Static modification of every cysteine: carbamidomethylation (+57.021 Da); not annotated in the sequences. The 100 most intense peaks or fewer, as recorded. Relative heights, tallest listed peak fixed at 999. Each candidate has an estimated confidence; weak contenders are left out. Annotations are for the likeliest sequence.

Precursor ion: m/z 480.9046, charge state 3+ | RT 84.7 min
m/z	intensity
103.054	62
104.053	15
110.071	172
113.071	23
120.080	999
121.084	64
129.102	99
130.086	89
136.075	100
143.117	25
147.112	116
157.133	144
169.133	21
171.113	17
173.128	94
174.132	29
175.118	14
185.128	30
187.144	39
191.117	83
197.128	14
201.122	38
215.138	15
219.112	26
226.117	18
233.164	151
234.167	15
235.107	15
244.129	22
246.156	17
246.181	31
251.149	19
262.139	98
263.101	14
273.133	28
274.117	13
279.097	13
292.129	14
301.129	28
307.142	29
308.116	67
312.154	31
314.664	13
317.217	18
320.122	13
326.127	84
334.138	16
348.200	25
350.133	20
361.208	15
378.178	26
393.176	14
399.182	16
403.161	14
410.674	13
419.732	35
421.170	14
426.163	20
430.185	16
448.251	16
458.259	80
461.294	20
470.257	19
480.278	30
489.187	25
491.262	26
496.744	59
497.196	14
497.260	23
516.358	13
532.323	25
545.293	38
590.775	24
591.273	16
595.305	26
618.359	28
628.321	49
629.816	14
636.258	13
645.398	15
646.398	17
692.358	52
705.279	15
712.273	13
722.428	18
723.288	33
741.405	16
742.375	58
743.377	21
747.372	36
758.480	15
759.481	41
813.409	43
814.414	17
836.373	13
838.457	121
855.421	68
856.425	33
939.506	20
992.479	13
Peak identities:
120.080 imm. F
110.071 imm. H
233.164 a2
147.112 y1
136.075 imm. Y
129.102 y1-18
262.139 y2
130.086 y1-17
326.127 GMH internal
458.259 y4
855.421 y7
121.084 imm. F iso1
496.744 y8^2+
692.358 y6
545.293 y5
856.425 y7 iso1
312.154 PVD internal
301.129 HY internal
273.133 HY-28 internal
489.187 GMHY internal
143.117 IG-28 internal
590.775 y10^2+
244.129 y2-18
169.133 PV-28 internal
171.113 IG internal
591.273 y10^2+ iso1
361.208 y3
104.053 imm. M
234.167 a2 iso1
235.107 FS internal
197.128 PV internal
992.479 y8
Interpretation: FIGMHYFSPVDK 99%
Modifications: none
Theoretical neutral mass: 1439.6908 Da
Matched intensity: 58%
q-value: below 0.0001
Source protein: enoyl-CoA hydratase (MEDL_21747, A0A8S3RDS9)
Precursor neutral mass: 1439.692 Da
Residues whose order the peaks leave open: F1-I2, G3-M4

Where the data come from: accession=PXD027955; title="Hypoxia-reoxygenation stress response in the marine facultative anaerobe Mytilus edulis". The material is from Mytilus edulis. Conditions of this sample: material: digestive gland mitochondria; extract: phosphoprotein enrichment; treatment: hypoxia-reoxygenation (10 min anoxia, 15 min reoxygenation). Digestion protease: trypsin. What were the spectra measured on? Q Exactive.